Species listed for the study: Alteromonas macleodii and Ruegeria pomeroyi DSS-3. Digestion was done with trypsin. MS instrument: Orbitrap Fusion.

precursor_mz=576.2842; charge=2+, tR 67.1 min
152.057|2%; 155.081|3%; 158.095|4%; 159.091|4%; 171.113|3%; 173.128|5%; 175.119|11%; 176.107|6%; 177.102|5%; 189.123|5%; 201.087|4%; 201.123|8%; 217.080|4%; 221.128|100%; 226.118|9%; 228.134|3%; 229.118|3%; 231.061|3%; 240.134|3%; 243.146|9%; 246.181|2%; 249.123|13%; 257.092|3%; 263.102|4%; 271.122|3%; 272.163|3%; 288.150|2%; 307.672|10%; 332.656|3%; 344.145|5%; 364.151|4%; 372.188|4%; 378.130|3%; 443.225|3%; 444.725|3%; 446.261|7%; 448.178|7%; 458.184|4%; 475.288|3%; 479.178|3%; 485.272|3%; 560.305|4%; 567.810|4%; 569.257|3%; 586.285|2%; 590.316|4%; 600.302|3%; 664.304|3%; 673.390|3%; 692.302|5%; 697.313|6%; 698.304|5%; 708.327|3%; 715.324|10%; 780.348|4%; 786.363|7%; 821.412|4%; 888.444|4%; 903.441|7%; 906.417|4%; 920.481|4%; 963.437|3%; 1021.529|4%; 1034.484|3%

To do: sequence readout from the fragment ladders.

Precursor at m/z 576.2842 and 2+, hence neutral mass 1150.554 Da.

Starting from water plus a proton (19.018), the y series reads from the C-terminus:
y2 189.123: +170.105 = possibly A + V, or G + L/I
y4 446.261: +257.138 = possibly E + K, or R + T
y5 560.305: +114.044 = N
y6 673.390: +113.085 = L/I
y8 903.441: +230.051 = a mass that would fit D + D
Last y -> MH+ (whole peptide): 248.12 = possibly F + T

b series from the N-terminal end, starting value H+ (1.007):
b2 249.123: +248.116 = possibly F + T
b3 364.151: +115.028 = D
b4 479.178: +115.027 = D
b? 963.437: +484.259 = unidentified residues
b? 1034.484: +71.047 = A
Final b -> MH+ less water: 99.07 = V

That gives [248.116]DDLN[257.138]AV; these steps do not settle the rest. Any L could be I.

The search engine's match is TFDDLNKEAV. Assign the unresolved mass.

Gap 248.116 -> TF (248.116)
Gap 257.138 -> KE (257.138)
Total: 1150.551 Da calculated, 1150.554 Da from the precursor.

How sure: almost certain
Fragment ions: 171.11 = y2-H2O | 189.12 = y2 | 201.09 = internal-EA | 201.12 = internal-DL-CO | 221.13 = a2 | 228.13 = internal-LN | 229.12 = internal-DL | 231.06 = internal-DD | 243.15 = internal-NK | 249.12 = b2 | 263.10 = internal-FD | 344.15 = internal-DDL | 364.15 = b3 | 372.19 = internal-NKE | 378.13 = internal-FDD | 443.23 = y8-H2O++ | 446.26 = y4 | 479.18 = b4 | 485.27 = internal-LNKE | 560.31 = y5 | 673.39 = y6 | 903.44 = y8 | 963.44 = b8 | 1034.48 = b9